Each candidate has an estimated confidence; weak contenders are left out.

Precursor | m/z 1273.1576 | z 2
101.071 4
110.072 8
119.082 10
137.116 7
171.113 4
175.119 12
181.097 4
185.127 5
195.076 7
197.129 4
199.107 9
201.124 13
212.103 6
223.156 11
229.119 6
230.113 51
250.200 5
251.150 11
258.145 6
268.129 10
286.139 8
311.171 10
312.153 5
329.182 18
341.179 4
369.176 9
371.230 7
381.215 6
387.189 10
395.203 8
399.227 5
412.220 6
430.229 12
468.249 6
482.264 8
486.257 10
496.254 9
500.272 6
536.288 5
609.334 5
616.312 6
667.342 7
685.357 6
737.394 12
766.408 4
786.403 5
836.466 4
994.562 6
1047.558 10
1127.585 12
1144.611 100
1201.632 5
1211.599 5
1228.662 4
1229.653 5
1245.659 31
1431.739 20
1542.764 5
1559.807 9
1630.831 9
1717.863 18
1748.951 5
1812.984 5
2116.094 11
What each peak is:
175.119: y_1
395.203: y_3
496.254: y_4
609.334: y_5
737.394: y_6
836.466: y_7
1047.558: y_9
1144.611: y_10
1245.659: y_11
1431.739: y_12
1559.807: y_13
1630.831: y_14
1717.863: y_15
2116.094: y_19
230.113: b_2
329.182: b_3
430.229: b_4
1127.585: y_10-NH3
1542.764: y_13-NH3
212.103: b_2-H2O
311.171: b_3-H2O
312.153: b_3-NH3
412.220: b_4-H2O
171.113: internal TP-CO
181.097: internal TP-H2O
199.107: internal TP
201.124: internal VT
268.129: internal PTS-H2O
286.139: internal PTS
387.189: internal TPTS
399.227: internal VTPT
486.257: internal PTSLS
101.071: Q immonium
Proposed peptide: TQVTPTSLSAQWTPPNVQLTGYR (99%)
PTMs: none
Molecular formula: C113H177N31O36
Calculated mass: 2544.2973 Da
Error: +1.3 ppm
Protein match: Fibronectin (FN1, P02751)
Order not shown by the fragments: T1-Q2, P5-L8, P15-N16, G21-Y22

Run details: The sample comes from Homo sapiens. The sample: material: breast tumour tissue (FFPE) spiked with super-SILAC mix. Fragmented using HCD.